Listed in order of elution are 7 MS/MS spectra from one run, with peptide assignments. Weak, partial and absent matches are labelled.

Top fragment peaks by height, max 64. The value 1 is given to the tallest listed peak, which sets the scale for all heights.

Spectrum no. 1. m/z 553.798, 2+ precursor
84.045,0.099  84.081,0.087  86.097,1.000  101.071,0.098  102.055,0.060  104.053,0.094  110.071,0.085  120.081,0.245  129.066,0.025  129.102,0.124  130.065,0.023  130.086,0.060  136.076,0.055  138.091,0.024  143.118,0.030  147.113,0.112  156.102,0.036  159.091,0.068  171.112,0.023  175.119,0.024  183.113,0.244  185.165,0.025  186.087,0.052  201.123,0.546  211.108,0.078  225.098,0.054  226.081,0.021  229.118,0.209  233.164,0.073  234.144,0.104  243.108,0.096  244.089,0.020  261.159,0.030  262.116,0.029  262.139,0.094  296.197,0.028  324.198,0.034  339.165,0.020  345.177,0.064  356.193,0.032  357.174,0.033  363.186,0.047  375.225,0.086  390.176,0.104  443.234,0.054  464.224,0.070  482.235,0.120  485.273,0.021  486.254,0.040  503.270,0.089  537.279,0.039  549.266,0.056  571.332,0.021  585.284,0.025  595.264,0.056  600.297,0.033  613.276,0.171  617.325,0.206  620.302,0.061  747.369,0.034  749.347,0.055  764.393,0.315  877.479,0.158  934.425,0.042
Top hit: EVIFNQIDK at M+1 [99%]
Peak annotations:
84.045,0.099 [E-H2O immonium]  84.081,0.087 [K-NH3 immonium]  86.097,1.000 [L/I immonium]  101.071,0.098 [Q immonium]  102.055,0.060 [a1]  104.053,0.094 [none]  110.071,0.085 [none]  120.081,0.245 [F immonium]  129.066,0.025 [none]  129.102,0.124 [y1-H2O]  130.065,0.023 [none]  130.086,0.060 [y1-NH3]  136.076,0.055 [none]  138.091,0.024 [none]  143.118,0.030 [none]  147.113,0.112 [y1]  156.102,0.036 [none]  159.091,0.068 [none]  171.112,0.023 [none]  175.119,0.024 [none]  183.113,0.244 [none]  185.165,0.025 [none]  186.087,0.052 [none]  201.123,0.546 [a2]  211.108,0.078 [b2-H2O]  225.098,0.054 [none]  226.081,0.021 [none]  229.118,0.209 [b2]  233.164,0.073 [internal IF-CO]  234.144,0.104 [none]  243.108,0.096 [internal NQ]  244.089,0.020 [none]  261.159,0.030 [internal IF]  262.116,0.029 [internal FN]  262.139,0.094 [y2]  296.197,0.028 [none]  324.198,0.034 [none]  339.165,0.020 [none]  345.177,0.064 [none]  356.193,0.032 [internal NQI]  357.174,0.033 [internal QID]  363.186,0.047 [none]  375.225,0.086 [y3]  390.176,0.104 [internal FNQ]  443.234,0.054 [none]  464.224,0.070 [none]  482.235,0.120 [none]  485.273,0.021 [y4-H2O]  486.254,0.040 [y4-NH3]  503.270,0.089 [none]  537.279,0.039 [none]  549.266,0.056 [none]  571.332,0.021 [none]  585.284,0.025 [none]  595.264,0.056 [none]  600.297,0.033 [y5-NH3]  613.276,0.171 [none]  617.325,0.206 [y5]  620.302,0.061 [none]  747.369,0.034 [y6-NH3]  749.347,0.055 [none]  764.393,0.315 [y6]  877.479,0.158 [y7]  934.425,0.042 [none]

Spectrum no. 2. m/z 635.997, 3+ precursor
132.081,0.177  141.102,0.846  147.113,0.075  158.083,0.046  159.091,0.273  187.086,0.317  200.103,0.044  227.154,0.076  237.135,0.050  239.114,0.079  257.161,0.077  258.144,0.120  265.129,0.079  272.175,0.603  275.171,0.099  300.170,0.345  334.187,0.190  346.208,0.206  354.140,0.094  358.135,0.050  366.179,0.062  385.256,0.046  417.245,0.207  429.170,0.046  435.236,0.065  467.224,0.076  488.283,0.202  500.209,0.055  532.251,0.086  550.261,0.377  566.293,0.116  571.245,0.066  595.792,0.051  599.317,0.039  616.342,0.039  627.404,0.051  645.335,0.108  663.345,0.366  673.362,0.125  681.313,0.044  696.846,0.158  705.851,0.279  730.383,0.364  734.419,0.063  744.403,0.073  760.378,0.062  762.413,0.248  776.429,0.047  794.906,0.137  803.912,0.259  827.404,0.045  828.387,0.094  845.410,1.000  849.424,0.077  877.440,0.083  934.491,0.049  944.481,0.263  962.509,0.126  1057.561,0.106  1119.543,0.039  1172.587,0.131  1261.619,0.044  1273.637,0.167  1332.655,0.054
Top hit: LWPVHTDLVN(+0.98)GGQAAAQK [99%]
Peak annotations:
132.081,0.177 [none]  141.102,0.846 [none]  147.113,0.075 [y1]  158.083,0.046 [none]  159.091,0.273 [W immonium]  187.086,0.317 [none]  200.103,0.044 [internal QA]  227.154,0.076 [none]  237.135,0.050 [internal VH]  239.114,0.079 [internal HT]  257.161,0.077 [y2-H2O]  258.144,0.120 [y2-NH3]  265.129,0.079 [none]  272.175,0.603 [a2]  275.171,0.099 [y2]  300.170,0.345 [b2]  334.187,0.190 [internal PVH]  346.208,0.206 [y3]  354.140,0.094 [internal HTD]  358.135,0.050 [internal N(+0.98)GGQ]  366.179,0.062 [none]  385.256,0.046 [none]  417.245,0.207 [y4]  429.170,0.046 [none]  435.236,0.065 [internal PVHT]  467.224,0.076 [internal HTDL]  488.283,0.202 [y5]  500.209,0.055 [none]  532.251,0.086 [none]  550.261,0.377 [internal PVHTD]  566.293,0.116 [none]  571.245,0.066 [none]  595.792,0.051 [none]  599.317,0.039 [y6-NH3]  616.342,0.039 [y6]  627.404,0.051 [none]  645.335,0.108 [none]  663.345,0.366 [internal PVHTDL]  673.362,0.125 [y7]  681.313,0.044 [none]  696.846,0.158 [y14-H2O^2]  705.851,0.279 [y14^2]  730.383,0.364 [y8]  734.419,0.063 [none]  744.403,0.073 [none]  760.378,0.062 [none]  762.413,0.248 [none]  776.429,0.047 [none]  794.906,0.137 [y16-H2O^2]  803.912,0.259 [y16^2]  827.404,0.045 [none]  828.387,0.094 [y9-NH3]  845.410,1.000 [y9]  849.424,0.077 [b7]  877.440,0.083 [none]  934.491,0.049 [none]  944.481,0.263 [y10]  962.509,0.126 [b8]  1057.561,0.106 [y11]  1119.543,0.039 [none]  1172.587,0.131 [y12]  1261.619,0.044 [none]  1273.637,0.167 [y13]  1332.655,0.054 [none]

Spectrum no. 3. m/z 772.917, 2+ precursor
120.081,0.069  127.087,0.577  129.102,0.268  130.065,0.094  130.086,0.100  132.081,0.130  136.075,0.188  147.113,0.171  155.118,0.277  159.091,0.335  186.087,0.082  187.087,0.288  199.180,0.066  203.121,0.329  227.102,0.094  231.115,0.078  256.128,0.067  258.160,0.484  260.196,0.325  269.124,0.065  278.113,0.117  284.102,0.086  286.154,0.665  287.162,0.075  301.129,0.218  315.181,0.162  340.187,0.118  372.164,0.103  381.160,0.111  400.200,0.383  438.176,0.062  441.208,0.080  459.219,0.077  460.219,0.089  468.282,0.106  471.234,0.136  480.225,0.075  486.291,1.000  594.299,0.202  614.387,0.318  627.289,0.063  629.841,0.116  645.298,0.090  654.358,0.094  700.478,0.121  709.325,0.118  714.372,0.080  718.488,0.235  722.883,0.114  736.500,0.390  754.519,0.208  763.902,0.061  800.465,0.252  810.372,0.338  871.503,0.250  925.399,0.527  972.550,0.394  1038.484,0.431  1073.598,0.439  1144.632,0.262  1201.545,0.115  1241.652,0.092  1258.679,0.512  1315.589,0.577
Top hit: VWNATTAWKPELK at M+1 [99%]
Peak annotations:
120.081,0.069 [none]  127.087,0.577 [none]  129.102,0.268 [y1-H2O]  130.065,0.094 [none]  130.086,0.100 [y1-NH3]  132.081,0.130 [none]  136.075,0.188 [none]  147.113,0.171 [y1]  155.118,0.277 [none]  159.091,0.335 [W immonium]  186.087,0.082 [internal NA]  187.087,0.288 [none]  199.180,0.066 [none]  203.121,0.329 [none]  227.102,0.094 [internal PE]  231.115,0.078 [none]  256.128,0.067 [none]  258.160,0.484 [a2]  260.196,0.325 [y2]  269.124,0.065 [none]  278.113,0.117 [none]  284.102,0.086 [none]  286.154,0.665 [b2]  287.162,0.075 [none]  301.129,0.218 [internal WN]  315.181,0.162 [internal WK]  340.187,0.118 [internal PEL]  372.164,0.103 [internal WNA]  381.160,0.111 [none]  400.200,0.383 [b3]  438.176,0.062 [none]  441.208,0.080 [none]  459.219,0.077 [none]  460.219,0.089 [internal TTAW]  468.282,0.106 [y4-H2O]  471.234,0.136 [b4]  480.225,0.075 [none]  486.291,1.000 [y4]  594.299,0.202 [none]  614.387,0.318 [y5]  627.289,0.063 [none]  629.841,0.116 [y11^2]  645.298,0.090 [none]  654.358,0.094 [none]  700.478,0.121 [none]  709.325,0.118 [none]  714.372,0.080 [y12-NH3^2]  718.488,0.235 [none]  722.883,0.114 [y12^2]  736.500,0.390 [none]  754.519,0.208 [none]  763.902,0.061 [precursor-NH3^2]  800.465,0.252 [y6]  810.372,0.338 [none]  871.503,0.250 [y7]  925.399,0.527 [none]  972.550,0.394 [y8]  1038.484,0.431 [none]  1073.598,0.439 [y9]  1144.632,0.262 [y10]  1201.545,0.115 [none]  1241.652,0.092 [y11-NH3]  1258.679,0.512 [y11]  1315.589,0.577 [none]

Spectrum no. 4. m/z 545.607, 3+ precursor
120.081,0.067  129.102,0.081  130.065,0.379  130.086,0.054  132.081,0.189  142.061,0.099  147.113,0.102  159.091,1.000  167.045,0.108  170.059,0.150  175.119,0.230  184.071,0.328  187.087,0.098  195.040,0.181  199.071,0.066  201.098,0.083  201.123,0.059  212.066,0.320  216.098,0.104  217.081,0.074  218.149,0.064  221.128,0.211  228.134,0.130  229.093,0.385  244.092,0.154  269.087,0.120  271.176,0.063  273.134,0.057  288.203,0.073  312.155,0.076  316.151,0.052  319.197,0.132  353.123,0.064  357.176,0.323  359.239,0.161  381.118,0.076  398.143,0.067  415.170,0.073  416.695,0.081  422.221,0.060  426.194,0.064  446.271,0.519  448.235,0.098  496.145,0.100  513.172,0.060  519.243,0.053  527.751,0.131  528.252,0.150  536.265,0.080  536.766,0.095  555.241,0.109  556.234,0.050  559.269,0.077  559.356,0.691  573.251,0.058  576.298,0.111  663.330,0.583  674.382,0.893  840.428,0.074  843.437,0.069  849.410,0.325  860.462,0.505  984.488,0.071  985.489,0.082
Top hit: INEISEVWSQETAK at M+1 [99%]
Peak annotations:
120.081,0.067 [none]  129.102,0.081 [y1-H2O]  130.065,0.379 [none]  130.086,0.054 [y1-NH3]  132.081,0.189 [none]  142.061,0.099 [none]  147.113,0.102 [y1]  159.091,1.000 [W immonium]  167.045,0.108 [none]  170.059,0.150 [none]  175.119,0.230 [none]  184.071,0.328 [none]  187.087,0.098 [none]  195.040,0.181 [none]  199.071,0.066 [none]  201.098,0.083 [none]  201.123,0.059 [y2-NH3]  212.066,0.320 [none]  216.098,0.104 [none]  217.081,0.074 [none]  218.149,0.064 [y2]  221.128,0.211 [none]  228.134,0.130 [b2]  229.093,0.385 [none]  244.092,0.154 [none]  269.087,0.120 [none]  271.176,0.063 [none]  273.134,0.057 [none]  288.203,0.073 [none]  312.155,0.076 [none]  316.151,0.052 [internal SEV]  319.197,0.132 [y3]  353.123,0.064 [none]  357.176,0.323 [b3]  359.239,0.161 [none]  381.118,0.076 [none]  398.143,0.067 [none]  415.170,0.073 [none]  416.695,0.081 [y7-NH3^2]  422.221,0.060 [none]  426.194,0.064 [none]  446.271,0.519 [none]  448.235,0.098 [y4]  496.145,0.100 [none]  513.172,0.060 [none]  519.243,0.053 [none]  527.751,0.131 [none]  528.252,0.150 [none]  536.265,0.080 [none]  536.766,0.095 [none]  555.241,0.109 [none]  556.234,0.050 [none]  559.269,0.077 [y5-NH3]  559.356,0.691 [none]  573.251,0.058 [none]  576.298,0.111 [y5]  663.330,0.583 [y6]  674.382,0.893 [none]  840.428,0.074 [none]  843.437,0.069 [none]  849.410,0.325 [y7]  860.462,0.505 [none]  984.488,0.071 [none]  985.489,0.082 [none]

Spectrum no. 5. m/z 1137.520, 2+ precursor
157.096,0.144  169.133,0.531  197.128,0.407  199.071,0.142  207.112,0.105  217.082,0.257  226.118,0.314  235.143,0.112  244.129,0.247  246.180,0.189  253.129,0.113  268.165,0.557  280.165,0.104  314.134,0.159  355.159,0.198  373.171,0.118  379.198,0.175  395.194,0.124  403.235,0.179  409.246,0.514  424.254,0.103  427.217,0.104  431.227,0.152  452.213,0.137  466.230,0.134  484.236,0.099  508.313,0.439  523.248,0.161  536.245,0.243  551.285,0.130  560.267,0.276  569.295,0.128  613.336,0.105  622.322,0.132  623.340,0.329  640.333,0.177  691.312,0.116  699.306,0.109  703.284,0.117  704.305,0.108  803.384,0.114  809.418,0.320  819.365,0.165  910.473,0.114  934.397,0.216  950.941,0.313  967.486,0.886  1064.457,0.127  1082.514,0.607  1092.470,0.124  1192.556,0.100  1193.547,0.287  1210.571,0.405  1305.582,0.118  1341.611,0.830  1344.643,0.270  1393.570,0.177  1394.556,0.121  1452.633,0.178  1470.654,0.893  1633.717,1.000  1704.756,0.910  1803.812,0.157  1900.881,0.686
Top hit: GVSEPVAYEMQDGTWDVYVK at M+1 [99%]
Peak annotations:
157.096,0.144 [b2]  169.133,0.531 [internal PV-CO]  197.128,0.407 [internal PV]  199.071,0.142 [internal SE-H2O]  207.112,0.105 [none]  217.082,0.257 [internal SE]  226.118,0.314 [b3-H2O]  235.143,0.112 [none]  244.129,0.247 [b3]  246.180,0.189 [y2]  253.129,0.113 [none]  268.165,0.557 [internal PVA]  280.165,0.104 [none]  314.134,0.159 [internal SEP]  355.159,0.198 [b4-H2O]  373.171,0.118 [b4]  379.198,0.175 [none]  395.194,0.124 [none]  403.235,0.179 [none]  409.246,0.514 [y3]  424.254,0.103 [none]  427.217,0.104 [none]  431.227,0.152 [internal PVAY]  452.213,0.137 [b5-H2O]  466.230,0.134 [none]  484.236,0.099 [none]  508.313,0.439 [y4]  523.248,0.161 [none]  536.245,0.243 [none]  551.285,0.130 [b6-H2O]  560.267,0.276 [internal PVAYE]  569.295,0.128 [b6]  613.336,0.105 [none]  622.322,0.132 [b7-H2O]  623.340,0.329 [y5]  640.333,0.177 [b7]  691.312,0.116 [internal PVAYEM]  699.306,0.109 [none]  703.284,0.117 [none]  704.305,0.108 [none]  803.384,0.114 [b8]  809.418,0.320 [y6]  819.365,0.165 [none]  910.473,0.114 [y7]  934.397,0.216 [none]  950.941,0.313 [y16^2]  967.486,0.886 [y8]  1064.457,0.127 [none]  1082.514,0.607 [y9]  1092.470,0.124 [none]  1192.556,0.100 [y10-H2O]  1193.547,0.287 [y10-NH3]  1210.571,0.405 [y10]  1305.582,0.118 [none]  1341.611,0.830 [y11]  1344.643,0.270 [none]  1393.570,0.177 [none]  1394.556,0.121 [none]  1452.633,0.178 [y12-H2O]  1470.654,0.893 [y12]  1633.717,1.000 [y13]  1704.756,0.910 [y14]  1803.812,0.157 [y15]  1900.881,0.686 [y16]

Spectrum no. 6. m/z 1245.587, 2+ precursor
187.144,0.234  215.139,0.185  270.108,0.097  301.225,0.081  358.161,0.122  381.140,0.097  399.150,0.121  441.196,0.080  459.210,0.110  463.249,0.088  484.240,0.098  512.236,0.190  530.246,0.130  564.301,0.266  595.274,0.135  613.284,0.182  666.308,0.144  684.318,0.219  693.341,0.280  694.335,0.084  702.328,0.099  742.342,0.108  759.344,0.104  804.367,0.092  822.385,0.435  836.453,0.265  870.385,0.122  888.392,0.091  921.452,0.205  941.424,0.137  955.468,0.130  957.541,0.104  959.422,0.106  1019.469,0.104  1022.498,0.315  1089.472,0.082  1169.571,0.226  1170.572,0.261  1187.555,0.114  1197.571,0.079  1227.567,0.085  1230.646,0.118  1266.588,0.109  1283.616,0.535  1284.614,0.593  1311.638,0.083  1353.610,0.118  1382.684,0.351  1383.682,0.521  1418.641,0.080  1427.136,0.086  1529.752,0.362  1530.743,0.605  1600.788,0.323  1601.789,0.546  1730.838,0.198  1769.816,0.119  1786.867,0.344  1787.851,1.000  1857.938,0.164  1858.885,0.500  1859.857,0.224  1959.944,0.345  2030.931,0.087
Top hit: TLEDATAGEAFVNFTVEETNTTK at M+2 [55%]; TLEDATAGEAFVN(+0.98)FTVEETNTTK at M+1 [40%]
The extra dalton could be deamidation or an isotope peak.
Peak annotations for the leading candidate:
187.144,0.234 [a2]  215.139,0.185 [b2]  270.108,0.097 [none]  301.225,0.081 [none]  358.161,0.122 [internal LED]  381.140,0.097 [none]  399.150,0.121 [none]  441.196,0.080 [b4-H2O]  459.210,0.110 [b4]  463.249,0.088 [y4]  484.240,0.098 [none]  512.236,0.190 [b5-H2O]  530.246,0.130 [b5]  564.301,0.266 [y5]  595.274,0.135 [none]  613.284,0.182 [b6-H2O]  666.308,0.144 [none]  684.318,0.219 [b7-H2O]  693.341,0.280 [y6]  694.335,0.084 [none]  702.328,0.099 [b7]  742.342,0.108 [none]  759.344,0.104 [b8]  804.367,0.092 [y7-H2O]  822.385,0.435 [y7]  836.453,0.265 [none]  870.385,0.122 [b9-H2O]  888.392,0.091 [b9]  921.452,0.205 [y8]  941.424,0.137 [b10-H2O]  955.468,0.130 [none]  957.541,0.104 [none]  959.422,0.106 [b10]  1019.469,0.104 [none]  1022.498,0.315 [y9]  1089.472,0.082 [none]  1169.571,0.226 [y10]  1170.572,0.261 [y10 13C]  1187.555,0.114 [b12-H2O]  1197.571,0.079 [none]  1227.567,0.085 [none]  1230.646,0.118 [none]  1266.588,0.109 [y11-NH3]  1283.616,0.535 [y11]  1284.614,0.593 [y11 13C]  1311.638,0.083 [none]  1353.610,0.118 [none]  1382.684,0.351 [y12]  1383.682,0.521 [y12 13C]  1418.641,0.080 [none]  1427.136,0.086 [none]  1529.752,0.362 [y13]  1530.743,0.605 [y13 13C]  1600.788,0.323 [y14]  1601.789,0.546 [y14 13C]  1730.838,0.198 [none]  1769.816,0.119 [y16-NH3]  1786.867,0.344 [y16]  1787.851,1.000 [none]  1857.938,0.164 [none]  1858.885,0.500 [none]  1859.857,0.224 [none]  1959.944,0.345 [none]  2030.931,0.087 [none]

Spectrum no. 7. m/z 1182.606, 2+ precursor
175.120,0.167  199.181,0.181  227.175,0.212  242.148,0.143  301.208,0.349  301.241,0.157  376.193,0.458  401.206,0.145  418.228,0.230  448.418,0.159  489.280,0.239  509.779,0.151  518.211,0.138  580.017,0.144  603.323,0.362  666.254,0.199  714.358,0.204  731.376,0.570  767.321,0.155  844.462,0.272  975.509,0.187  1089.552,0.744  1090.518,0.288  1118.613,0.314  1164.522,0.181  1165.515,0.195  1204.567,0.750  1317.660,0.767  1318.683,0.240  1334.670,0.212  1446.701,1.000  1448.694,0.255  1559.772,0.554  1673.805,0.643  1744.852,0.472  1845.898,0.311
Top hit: IIFGSTANLELDNMLQNINSR at M+1 [99%]
Peak annotations:
175.120,0.167 [y1]  199.181,0.181 [a2]  227.175,0.212 [b2]  242.148,0.143 [internal LQ]  301.208,0.349 [none]  301.241,0.157 [none]  376.193,0.458 [y3]  401.206,0.145 [none]  418.228,0.230 [none]  448.418,0.159 [none]  489.280,0.239 [y4]  509.779,0.151 [none]  518.211,0.138 [none]  580.017,0.144 [none]  603.323,0.362 [y5]  666.254,0.199 [none]  714.358,0.204 [y6-NH3]  731.376,0.570 [y6]  767.321,0.155 [none]  844.462,0.272 [y7]  975.509,0.187 [y8]  1089.552,0.744 [y9]  1090.518,0.288 [none]  1118.613,0.314 [none]  1164.522,0.181 [none]  1165.515,0.195 [none]  1204.567,0.750 [y10]  1317.660,0.767 [y11]  1318.683,0.240 [none]  1334.670,0.212 [none]  1446.701,1.000 [y12]  1448.694,0.255 [none]  1559.772,0.554 [y13]  1673.805,0.643 [y14]  1744.852,0.472 [y15]  1845.898,0.311 [y16]

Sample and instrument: Taxonomy: Segatella baroniae B14. Sample details: strain: B14; material: cells; medium: M2-B. The peptides result from digestion with trypsin. Spectra were acquired by HCD fragmentation; the instrument was Q Exactive HF.